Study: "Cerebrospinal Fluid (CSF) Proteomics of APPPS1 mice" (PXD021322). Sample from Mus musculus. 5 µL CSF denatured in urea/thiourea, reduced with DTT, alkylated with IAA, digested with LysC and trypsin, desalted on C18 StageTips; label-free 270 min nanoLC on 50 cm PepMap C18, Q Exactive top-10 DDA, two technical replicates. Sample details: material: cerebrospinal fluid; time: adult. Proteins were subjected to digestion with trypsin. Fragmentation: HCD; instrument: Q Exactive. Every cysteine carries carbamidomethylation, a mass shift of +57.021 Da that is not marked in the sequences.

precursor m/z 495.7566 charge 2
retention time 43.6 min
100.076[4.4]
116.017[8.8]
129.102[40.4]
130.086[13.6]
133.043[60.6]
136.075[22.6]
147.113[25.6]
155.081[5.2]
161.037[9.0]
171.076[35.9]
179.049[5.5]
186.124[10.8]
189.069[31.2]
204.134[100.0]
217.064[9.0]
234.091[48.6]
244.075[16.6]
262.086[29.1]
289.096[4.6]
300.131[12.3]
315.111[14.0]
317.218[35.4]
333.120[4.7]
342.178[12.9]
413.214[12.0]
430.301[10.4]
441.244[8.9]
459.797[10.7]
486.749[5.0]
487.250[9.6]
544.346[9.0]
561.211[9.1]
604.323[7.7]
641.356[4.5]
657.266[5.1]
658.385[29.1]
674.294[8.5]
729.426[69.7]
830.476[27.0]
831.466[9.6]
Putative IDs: {"CTANNLLGK": 0.99}
Monoisotopic mass: 989.4964 Da
Precursor error: +2.3 ppm
Protein: Neural cell adhesion molecule L1-like protein (Chl1, P70232)
Measured neutral mass: 989.499 Da
Marked peaks:
m/z 204.134: y2
m/z 729.426: y7
m/z 133.043: a1
m/z 234.091: a2
m/z 129.102: y1-H2O
m/z 317.218: y3
m/z 262.086: b2
m/z 658.385: y6
m/z 830.476: y8
m/z 147.113: y1
m/z 244.075: b2-H2O
m/z 315.111: b3-H2O
m/z 130.086: y1-NH3
m/z 342.178: int NNL
m/z 300.131: int ANN
m/z 413.214: int ANNL
m/z 186.124: y2-H2O
m/z 430.301: y4
m/z 561.211: b5
m/z 544.346: y5
m/z 674.294: b6
m/z 657.266: b6-NH3
m/z 486.749: parent-H2O(2+)
m/z 333.120: b3
m/z 641.356: y6-NH3